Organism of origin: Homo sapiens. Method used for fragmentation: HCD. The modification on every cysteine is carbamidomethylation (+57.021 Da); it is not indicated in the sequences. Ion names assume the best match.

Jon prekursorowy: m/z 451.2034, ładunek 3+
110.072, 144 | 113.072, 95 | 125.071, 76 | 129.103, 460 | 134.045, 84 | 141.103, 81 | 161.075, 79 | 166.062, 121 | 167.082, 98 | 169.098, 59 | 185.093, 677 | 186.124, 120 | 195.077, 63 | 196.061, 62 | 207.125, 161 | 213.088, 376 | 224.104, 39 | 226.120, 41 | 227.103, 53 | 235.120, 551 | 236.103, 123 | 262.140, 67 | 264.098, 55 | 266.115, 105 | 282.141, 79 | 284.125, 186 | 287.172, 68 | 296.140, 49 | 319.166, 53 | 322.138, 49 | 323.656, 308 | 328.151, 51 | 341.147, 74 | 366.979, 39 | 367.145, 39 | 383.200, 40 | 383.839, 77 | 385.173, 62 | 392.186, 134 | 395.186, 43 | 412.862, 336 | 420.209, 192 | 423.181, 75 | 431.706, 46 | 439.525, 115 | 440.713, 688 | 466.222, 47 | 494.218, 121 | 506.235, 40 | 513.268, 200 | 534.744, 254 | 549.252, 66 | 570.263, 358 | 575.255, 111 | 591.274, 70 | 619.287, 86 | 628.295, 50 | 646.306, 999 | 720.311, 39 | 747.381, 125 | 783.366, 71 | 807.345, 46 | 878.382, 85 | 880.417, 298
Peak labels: y6 = 646.306; y8^2+ = 440.713; a2 = 185.093; internal-PH = 235.120; b2 = 213.088; y11^2+ = 570.263; y12^3+ = 412.862; y6^2+ = 323.656; y8 = 880.417; y10^2+ = 534.744; internal-PETGK = 513.268; y4 = 420.209; b3 = 284.125; internal-PH-CO = 207.125; immonium H = 110.072; y7^2+ = 392.186; internal-GK = 186.124; b3-H2O = 266.115; internal-PHPETG = 619.287; y1 = 134.045; internal-PA-CO = 141.103; internal-GMPH = 423.181; b4 = 341.147; y7 = 783.366; internal-PAGMPH = 591.274; internal-TGK = 287.172; y2 = 262.140; y5 = 549.252; b2-H2O = 195.077; internal-PETG = 385.173; internal-PA = 169.098; internal-PE = 227.103; y3 = 319.166; internal-PET = 328.151; y6-H2O = 628.295; y8-H2O^2+ = 431.706; internal-PAG = 226.120; y9^2+ = 506.235
Best hit: DPAGMPHPETGKD
Probability correct: 99%
Competing matches: none
Modified residues: none | Molecular formula: C56H86N16O21S | Theoretical neutral mass: 1350.5874 Da | Error: +0.7 ppm | Matched intensity: 76% | Backbone bonds with an ion: 12 of 12 | Source protein: Bifunctional 3'-phosphoadenosine 5'-phosphosulfate synthase 1 (PAPSS1, O43252) | Protein's organism: Homo sapiens | Neutral mass: 1350.588 Da | Order not shown by the fragments: none